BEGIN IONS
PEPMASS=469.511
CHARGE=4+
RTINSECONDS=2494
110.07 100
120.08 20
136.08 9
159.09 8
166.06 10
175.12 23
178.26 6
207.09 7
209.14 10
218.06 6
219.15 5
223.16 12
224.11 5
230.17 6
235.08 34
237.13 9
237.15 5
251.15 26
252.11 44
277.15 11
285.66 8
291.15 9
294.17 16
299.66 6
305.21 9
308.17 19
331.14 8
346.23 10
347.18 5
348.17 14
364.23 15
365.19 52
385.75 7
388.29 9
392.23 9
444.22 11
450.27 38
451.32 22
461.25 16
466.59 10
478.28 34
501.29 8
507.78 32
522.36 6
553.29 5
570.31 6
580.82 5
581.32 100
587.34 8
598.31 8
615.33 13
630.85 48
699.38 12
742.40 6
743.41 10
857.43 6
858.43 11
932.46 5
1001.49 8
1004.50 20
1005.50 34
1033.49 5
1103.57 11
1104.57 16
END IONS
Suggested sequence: NHLLHVFDEYK[+304.2071]R
Est. probability: 99%
Molecular formula: C80[13C]7H132N22[15N]2O22
Matched intensity: 70%
Bond coverage: 9 of 11
Protein match: Annexin A4 (Anxa4, P97429)
Taxon: Mus musculus
Precursor neutral mass: 1874.015 Da
Residues the ladder does not order: N1-H2, Y10-K11
Peaks accounted for: {"110.07": "immonium H", "120.08": "immonium F", "136.08": "immonium Y", "175.12": "y1", "209.14": "int(HV-CO)", "223.16": "int(HL-CO)", "224.11": "a2", "235.08": "b2-NH3", "237.13": "int(HV)", "251.15": "int(HL)", "252.11": "b2", "299.66": "b5-NH3++", "305.21": "intact tag", "308.17": "b5++", "347.18": "b3-H2O", "348.17": "b3-NH3", "364.23": "int(HLL)", "365.19": "b3", "385.75": "y3++", "450.27": "y4++", "461.25": "b4-NH3", "466.59": "y8+++", "478.28": "b4", "501.29": "int(HLLH)", "507.78": "y5++", "581.32": "y6++", "587.34": "a5", "598.31": "b5-NH3", "615.33": "b5", "630.85": "y7++", "699.38": "y8++"}

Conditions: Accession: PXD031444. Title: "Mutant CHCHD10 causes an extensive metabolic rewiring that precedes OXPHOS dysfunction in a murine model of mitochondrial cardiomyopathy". Species: Mus musculus. The sample: material: heart. Cleaved with trypsin. Precursors were fragmented using HCD; instrument: Orbitrap Fusion Lumos.